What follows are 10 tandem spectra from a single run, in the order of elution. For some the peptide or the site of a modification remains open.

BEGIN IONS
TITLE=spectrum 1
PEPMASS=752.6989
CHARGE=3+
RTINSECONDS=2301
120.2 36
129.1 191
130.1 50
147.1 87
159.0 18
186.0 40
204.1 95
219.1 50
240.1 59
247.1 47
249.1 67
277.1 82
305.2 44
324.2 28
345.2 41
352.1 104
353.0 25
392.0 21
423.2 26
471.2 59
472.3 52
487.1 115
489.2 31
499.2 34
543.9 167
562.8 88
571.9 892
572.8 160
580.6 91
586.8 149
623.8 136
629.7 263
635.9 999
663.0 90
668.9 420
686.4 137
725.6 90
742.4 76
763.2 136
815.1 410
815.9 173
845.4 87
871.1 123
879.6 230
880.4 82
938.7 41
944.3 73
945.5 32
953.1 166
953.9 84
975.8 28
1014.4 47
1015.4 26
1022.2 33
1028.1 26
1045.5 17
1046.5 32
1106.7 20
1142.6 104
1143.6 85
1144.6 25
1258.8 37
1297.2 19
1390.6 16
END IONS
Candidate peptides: {"TC(+47.98)VFEKENDPTVLRSPSTGK": "85%"}
Monoisotopic mass: 2255.0740 Da; Precursor error: +0.4 ppm; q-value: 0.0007; Precursor neutral mass: 2255.075 Da; Order not fixed by the main ion series: T1-C2, K6-E7, N8-D9, T11-V12, R14-S15
Ion assignments: y1 = 147.1, y2 = 204.1, y3 = 305.2, y4 = 392.0, y5 = 489.2, y8 = 845.4, y8^2+ = 423.2, y10 = 1045.5, y11 = 1142.6, y11^2+ = 571.9, y13^2+ = 686.4, y15^2+ = 815.1, y15^3+ = 543.9, y16^2+ = 879.6, y16^3+ = 586.8, y17^2+ = 953.1, y17^3+ = 635.9, y18^3+ = 668.9, b3 = 352.1, b4 = 499.2, b13^2+ = 763.2, y1-18 = 129.1, y2-18 = 186.0, y11-18^2+ = 562.8, b19-18^2+ = 1046.5, a3 = 324.2, y12^2+ or y17-18^3+ = 629.7, imm F = 120.2, b3 isotope = 353.0, y11 isotope = 1143.6

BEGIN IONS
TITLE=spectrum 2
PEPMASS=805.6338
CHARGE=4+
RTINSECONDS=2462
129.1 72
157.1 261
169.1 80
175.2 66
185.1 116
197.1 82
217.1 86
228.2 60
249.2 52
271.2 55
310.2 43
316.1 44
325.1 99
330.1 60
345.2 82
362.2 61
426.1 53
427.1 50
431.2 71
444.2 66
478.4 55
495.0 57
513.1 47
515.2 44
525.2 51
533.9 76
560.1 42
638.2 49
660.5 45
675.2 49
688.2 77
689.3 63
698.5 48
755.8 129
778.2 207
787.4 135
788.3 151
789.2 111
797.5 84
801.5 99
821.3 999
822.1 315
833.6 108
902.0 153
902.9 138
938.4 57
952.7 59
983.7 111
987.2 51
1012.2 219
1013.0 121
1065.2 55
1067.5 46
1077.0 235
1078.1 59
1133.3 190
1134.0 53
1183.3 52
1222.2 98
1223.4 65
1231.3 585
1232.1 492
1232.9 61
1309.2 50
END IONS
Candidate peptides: {"AIMSEAGVPVIEGYHGD(-18.01)DQSDQHLKEQAGR": "30%", "AIMSEAGVPVIEGYHGDD(-18.01)QSDQHLKEQAGR": "30%", "AIMSEAGVPVIEGYHGDDQSD(-18.01)QHLKEQAGR": "15%", "AIMSEAGVPVIEGYHGDDQS(-18.01)DQHLKEQAGR": "10%"}
Precursor neutral mass: 3218.506 Da
Ion assignments (first sequence): y1 = 175.2, y4 = 431.2, y6 = 688.2, y7 = 801.5, y8 = 938.4, y9^2+ = 533.9, y15^2+ = 833.6, y16^2+ = 902.0, y17^2+ = 983.7, y18^2+ = 1012.2, y19^2+ = 1077.0, y20^2+ = 1133.3, y20^3+ = 755.8, y22^2+ = 1231.3, y22^3+ = 821.3, y24^2+ = 1309.2, b2 = 185.1, b3 = 316.1, b7 = 660.5, b15^2+ = 778.2, y19-18^2+ = 1067.5, y22-18^2+ = 1222.2, b16-18^2+ = 797.5, a2 or y1-18 = 157.1

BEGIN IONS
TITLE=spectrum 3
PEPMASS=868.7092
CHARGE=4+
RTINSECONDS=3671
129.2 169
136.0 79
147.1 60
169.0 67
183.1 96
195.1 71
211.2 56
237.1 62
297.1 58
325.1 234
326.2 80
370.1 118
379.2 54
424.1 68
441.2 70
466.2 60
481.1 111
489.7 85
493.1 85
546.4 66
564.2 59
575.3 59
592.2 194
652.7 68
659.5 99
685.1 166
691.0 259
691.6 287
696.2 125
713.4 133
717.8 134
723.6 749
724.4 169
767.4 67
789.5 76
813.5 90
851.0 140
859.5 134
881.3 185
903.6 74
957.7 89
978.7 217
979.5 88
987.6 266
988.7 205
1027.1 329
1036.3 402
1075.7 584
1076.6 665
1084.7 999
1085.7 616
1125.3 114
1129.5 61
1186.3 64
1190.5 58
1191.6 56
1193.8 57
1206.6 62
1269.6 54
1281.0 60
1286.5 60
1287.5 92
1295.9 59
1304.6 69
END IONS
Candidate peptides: {"QSGPQSQPAPLNVPPPAAPVLGTIN(+0.98)DENRRPPR": "15%", "QSGPQSQPAPLNVPPPAAPVLGTINDEN(+0.98)RRPPR": "15%"}
Precursor neutral mass: 3470.808 Da
Ion assignments (first sequence): y16^2+ = 903.6, y18^2+ = 987.6, y19^2+ = 1036.3, y20^2+ = 1084.7, y20^3+ = 723.6, b4 = 370.1, b7 = 713.4, b9 = 881.3, b10^2+ = 489.7, b13 = 1304.6, y19-18^2+ = 1027.1, y20-18^2+ = 1075.7, y21-18^2+ = 1125.3, b7-17 = 696.2, b16-18^2+ = 789.5, y11^2+ or y19-18^3+ = 685.1, y18-18^2+ or b10 = 978.7

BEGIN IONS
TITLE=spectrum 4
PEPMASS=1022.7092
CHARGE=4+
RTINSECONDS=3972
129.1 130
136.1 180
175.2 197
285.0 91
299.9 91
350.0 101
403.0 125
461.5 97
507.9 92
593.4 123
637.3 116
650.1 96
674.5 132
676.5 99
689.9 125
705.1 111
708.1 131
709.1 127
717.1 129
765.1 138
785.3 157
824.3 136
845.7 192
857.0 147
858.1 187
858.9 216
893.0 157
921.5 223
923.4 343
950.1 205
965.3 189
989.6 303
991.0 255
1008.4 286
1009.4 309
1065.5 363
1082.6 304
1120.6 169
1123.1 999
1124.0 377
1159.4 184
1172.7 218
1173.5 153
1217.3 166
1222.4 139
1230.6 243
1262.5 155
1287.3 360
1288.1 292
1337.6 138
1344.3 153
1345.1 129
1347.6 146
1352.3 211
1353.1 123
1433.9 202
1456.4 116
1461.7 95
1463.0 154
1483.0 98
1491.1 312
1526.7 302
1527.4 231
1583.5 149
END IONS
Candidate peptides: {"SNDGSYSLVLAGGYEDDVDNGNEFTYTGSGGRDLSGNKR as its M+1 isotope": "20%", "SNDGSYSLVLAGGYEDDVDN(+0.98)GNEFTYTGSGGRDLSGNKR": "15%"}
Precursor neutral mass: 4086.808 Da (M+1 peak)
Ion assignments (first sequence): y1 = 175.2, y6 = 674.5, y21^2+ = 1123.1, y22^2+ = 1172.7, y24^2+ = 1287.3, y25^2+ = 1352.3, y28^2+ = 1491.1, b8 = 824.3, b9 = 923.4, y19^2+ or a10 = 1008.4, y26^2+ or b27-18^2+ = 1433.9, imm Y = 136.1

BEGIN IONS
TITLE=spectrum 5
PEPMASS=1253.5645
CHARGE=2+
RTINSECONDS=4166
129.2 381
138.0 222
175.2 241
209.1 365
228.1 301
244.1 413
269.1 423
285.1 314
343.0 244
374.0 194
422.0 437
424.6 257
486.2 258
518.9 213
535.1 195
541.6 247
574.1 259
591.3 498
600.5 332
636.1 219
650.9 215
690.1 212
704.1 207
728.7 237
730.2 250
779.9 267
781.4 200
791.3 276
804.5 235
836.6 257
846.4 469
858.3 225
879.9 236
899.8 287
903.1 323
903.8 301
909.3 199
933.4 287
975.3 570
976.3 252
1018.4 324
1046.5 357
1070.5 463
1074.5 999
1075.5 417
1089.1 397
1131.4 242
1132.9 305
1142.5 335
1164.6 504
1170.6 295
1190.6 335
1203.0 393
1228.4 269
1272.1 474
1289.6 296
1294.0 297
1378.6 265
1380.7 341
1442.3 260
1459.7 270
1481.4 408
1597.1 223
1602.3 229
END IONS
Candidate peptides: {"NGPSTPNDGDDFVDPWTVQTGSAK as its M+1 isotope": "90%"}
Monoisotopic mass: 2504.1092 Da; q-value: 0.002; Precursor neutral mass: 2505.114 Da (M+1 peak); Order not fixed by the main ion series: N1-P3, S4-D11, F12-D14, P15-W16, Q19-K24
Ion assignments: y6 = 591.3, y7 = 690.1, y8 = 791.3, y10 = 1074.5, b3 = 269.1, b11 = 1070.5, y1-18 = 129.2, y10 isotope = 1075.5

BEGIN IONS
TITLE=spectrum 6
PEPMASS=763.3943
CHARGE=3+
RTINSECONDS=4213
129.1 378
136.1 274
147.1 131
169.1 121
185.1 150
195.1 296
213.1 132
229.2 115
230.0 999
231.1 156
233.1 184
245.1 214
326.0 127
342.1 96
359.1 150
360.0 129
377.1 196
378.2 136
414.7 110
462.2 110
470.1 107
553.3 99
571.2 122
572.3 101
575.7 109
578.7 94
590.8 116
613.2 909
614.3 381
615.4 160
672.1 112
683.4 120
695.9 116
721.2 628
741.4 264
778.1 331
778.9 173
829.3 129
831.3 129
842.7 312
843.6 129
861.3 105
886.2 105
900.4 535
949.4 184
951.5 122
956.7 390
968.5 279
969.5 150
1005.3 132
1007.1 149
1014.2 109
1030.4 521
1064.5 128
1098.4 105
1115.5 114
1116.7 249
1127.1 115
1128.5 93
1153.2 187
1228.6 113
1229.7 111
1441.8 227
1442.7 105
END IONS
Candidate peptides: {"TQFIDENPDLFNLKPVQNR": "99%"}
Monoisotopic mass: 2287.1597 Da; Precursor error: +0.6 ppm; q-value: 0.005; Precursor neutral mass: 2287.161 Da; Peptide ends: one end was not made by the enzyme; Order not fixed by the main ion series: T1-Q2, P8-D9, N12-L13, P15-R19
Ion assignments: y5 = 613.2, y6 = 741.4, y8 = 968.5, y9 = 1115.5, y10 = 1228.6, y12^2+ = 721.2, y13^2+ = 778.1, y14^2+ = 842.7, y15^2+ = 900.4, y16^2+ = 956.7, y17^2+ = 1030.4, b2 = 230.0, b3 = 377.1, y8-17 = 951.5, b3-18 = 359.1, b7-17 = 831.3, b14-18^2+ = 829.3, a4 = 462.2, y5 isotope = 614.3, y8 isotope = 969.5

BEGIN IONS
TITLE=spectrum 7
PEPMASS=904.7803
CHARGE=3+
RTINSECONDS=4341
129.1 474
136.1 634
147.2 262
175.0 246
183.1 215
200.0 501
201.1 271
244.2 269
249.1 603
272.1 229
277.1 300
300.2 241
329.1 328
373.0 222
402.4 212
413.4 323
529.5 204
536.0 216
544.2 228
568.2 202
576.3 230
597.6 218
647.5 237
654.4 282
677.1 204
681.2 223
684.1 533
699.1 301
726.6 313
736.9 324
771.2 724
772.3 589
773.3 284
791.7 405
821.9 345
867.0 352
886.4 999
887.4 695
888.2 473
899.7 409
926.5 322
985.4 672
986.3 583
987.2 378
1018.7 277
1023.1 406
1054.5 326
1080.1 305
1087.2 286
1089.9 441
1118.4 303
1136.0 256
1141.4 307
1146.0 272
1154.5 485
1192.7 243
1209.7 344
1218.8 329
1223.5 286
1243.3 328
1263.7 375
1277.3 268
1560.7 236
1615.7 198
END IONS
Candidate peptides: {"AQEIAM(+15.99)QNHLPCVYLVDSGGANLPR": "70%"}
Precursor neutral mass: 2711.319 Da
Ion assignments: y1 = 175.0, y2 = 272.1, y7 = 684.1, y8 = 771.2, y9 = 886.4, y10 = 985.4, y13^2+ = 681.2, y15 = 1560.7, y21^2+ = 1136.0, y22^2+ = 1192.7, b2 = 200.0, b3 = 329.1, b12^2+ = 677.1, b13^2+ = 726.6, b2-17 = 183.1, imm Y = 136.1, y9 isotope = 887.4

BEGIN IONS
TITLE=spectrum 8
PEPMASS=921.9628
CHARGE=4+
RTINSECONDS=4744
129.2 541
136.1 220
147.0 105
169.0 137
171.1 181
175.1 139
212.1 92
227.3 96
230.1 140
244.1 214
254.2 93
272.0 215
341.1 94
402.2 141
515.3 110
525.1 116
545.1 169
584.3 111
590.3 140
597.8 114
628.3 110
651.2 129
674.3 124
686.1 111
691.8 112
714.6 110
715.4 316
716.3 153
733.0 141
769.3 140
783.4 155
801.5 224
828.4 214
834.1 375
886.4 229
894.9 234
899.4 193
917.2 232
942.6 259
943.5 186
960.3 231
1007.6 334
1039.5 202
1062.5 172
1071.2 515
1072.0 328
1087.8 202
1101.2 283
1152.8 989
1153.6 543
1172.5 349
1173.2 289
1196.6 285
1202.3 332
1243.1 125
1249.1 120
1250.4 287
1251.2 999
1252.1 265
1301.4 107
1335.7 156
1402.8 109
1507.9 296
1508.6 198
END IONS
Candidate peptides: {"VATIGTKPDSNTPVYQESYE(+14.02)RM(+15.99)EALVTELKER": "10%", "VATIGTKPDSNTPVYQESYERM(+15.99)E(+14.02)ALVTELKER": "10%", "VATIGTKPDSNTPVYQESYER(+14.02)M(+15.99)EALVTELKER": "10%"}
Precursor neutral mass: 3683.822 Da
Ion assignments (first sequence): y1 = 175.1, y4 = 545.1, y5 = 674.3, y17^2+ = 1071.2, y17^3+ = 714.6, y18^2+ = 1152.8, y19^2+ = 1202.3, y20^3+ = 834.1, y21^2+ = 1301.4, y25^2+ = 1507.9, y28^3+ = 1101.2, y30^3+ = 1172.5, b2 = 171.1, b3 = 272.0, b3-18 = 254.2, a3 = 244.1, a6 = 515.3, y15^2+ or a10 = 942.6, imm Y = 136.1

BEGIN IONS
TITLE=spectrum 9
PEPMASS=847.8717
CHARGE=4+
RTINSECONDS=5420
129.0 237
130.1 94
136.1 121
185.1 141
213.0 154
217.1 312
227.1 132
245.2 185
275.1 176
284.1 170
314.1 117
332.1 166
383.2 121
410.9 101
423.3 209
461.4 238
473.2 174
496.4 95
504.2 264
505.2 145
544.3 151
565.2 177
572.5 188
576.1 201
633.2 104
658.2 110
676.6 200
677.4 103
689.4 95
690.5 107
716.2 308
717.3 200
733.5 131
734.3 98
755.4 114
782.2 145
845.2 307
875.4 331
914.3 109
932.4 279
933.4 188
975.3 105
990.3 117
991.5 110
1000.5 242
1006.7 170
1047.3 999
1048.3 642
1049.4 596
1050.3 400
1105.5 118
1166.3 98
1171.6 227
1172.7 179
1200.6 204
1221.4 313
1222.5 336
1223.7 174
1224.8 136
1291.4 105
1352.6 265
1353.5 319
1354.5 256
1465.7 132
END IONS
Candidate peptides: {"MRSEPDESDPFSFDGPEIM(+15.99)GCT(-18.01)GCLIDWKK": "50%", "MRSEPDESDPFSFD(-18.01)GPEIM(+15.99)GCTGCLIDWKK": "10%", "MRSEPDESDPFS(-18.01)FDGPEIM(+15.99)GCTGCLIDWKK": "10%", "MRSEPDESDPFSFDGPE(-18.01)IM(+15.99)GCTGCLIDWKK": "5%"}
Precursor neutral mass: 3387.458 Da
Ion assignments (first sequence): y2 = 275.1, y3 = 461.4, y4 = 576.1, y5 = 689.4, y12 = 1352.6, y13 = 1465.7, y13^2+ = 733.5, y21^2+ = 1171.6, b4 = 504.2, b6 = 716.2, b7 = 845.2, b7^2+ = 423.3, b9 = 1047.3, b11 = 1291.4, y1-18 = 129.0, b8-18 = 914.3, y17^2+ or b8 = 932.4, b9 isotope = 1048.3

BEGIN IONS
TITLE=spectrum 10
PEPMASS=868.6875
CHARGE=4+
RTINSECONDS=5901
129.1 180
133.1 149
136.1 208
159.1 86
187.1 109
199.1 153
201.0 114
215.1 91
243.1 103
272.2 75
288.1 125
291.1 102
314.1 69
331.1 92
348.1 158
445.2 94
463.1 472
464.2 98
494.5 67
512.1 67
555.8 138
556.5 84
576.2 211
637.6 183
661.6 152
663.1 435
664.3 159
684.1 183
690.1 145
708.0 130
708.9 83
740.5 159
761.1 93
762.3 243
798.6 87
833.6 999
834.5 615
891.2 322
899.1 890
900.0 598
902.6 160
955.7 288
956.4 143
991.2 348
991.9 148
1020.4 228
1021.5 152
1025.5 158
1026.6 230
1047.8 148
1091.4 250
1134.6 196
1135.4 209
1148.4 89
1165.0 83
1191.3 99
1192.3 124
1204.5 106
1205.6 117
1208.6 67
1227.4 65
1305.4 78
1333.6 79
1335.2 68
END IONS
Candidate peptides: {"TIGAKPVAHIDQFTADMLASAELAEEVSLN(+0.98)GSGK": "98%"}
Monoisotopic mass: 3470.7239 Da; Precursor error: -0.9 ppm; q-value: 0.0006; Precursor neutral mass: 3470.721 Da; Order not fixed by the main ion series: T1-I2, A4-F13, A15-D16, S20-A21, S32-K34
Ion assignments: y3 = 291.1, y4 = 348.1, y5 = 463.1, y6 = 576.2, y7 = 663.1, y8 = 762.3, y9 = 891.2, y10 = 1020.4, y11 = 1091.4, y12 = 1204.5, y13 = 1333.6, y21^2+ = 1047.8, b2 = 215.1, b3 = 272.2, b14^2+ = 740.5, b16^2+ = 833.6, b17^2+ = 899.1, b18^2+ = 955.7, b19^2+ = 991.2, b22^2+ = 1134.6, b23^2+ = 1191.3, y1-18 = 129.1, y4-17 = 331.1, y5-18 = 445.2, b20-18^2+ = 1025.5, a2 = 187.1, b13^2+ or b20^3+ = 690.1, y5 isotope = 464.2, y7 isotope = 664.3, y10 isotope = 1021.5

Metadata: The material is from Xenopus laevis. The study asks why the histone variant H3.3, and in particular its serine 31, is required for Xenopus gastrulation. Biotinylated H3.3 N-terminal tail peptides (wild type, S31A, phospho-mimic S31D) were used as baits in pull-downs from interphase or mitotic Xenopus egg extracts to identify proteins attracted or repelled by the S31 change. Recorded for this sample: material: egg extract; extract: biotinylated H3.3 N-terminal tail peptide pull-down, streptavidin beads. The protease here was trypsin. Spectra from Orbitrap Fusion, fragmentation method HCD. Fragment masses are of low resolution, good to about 0.5 m/z.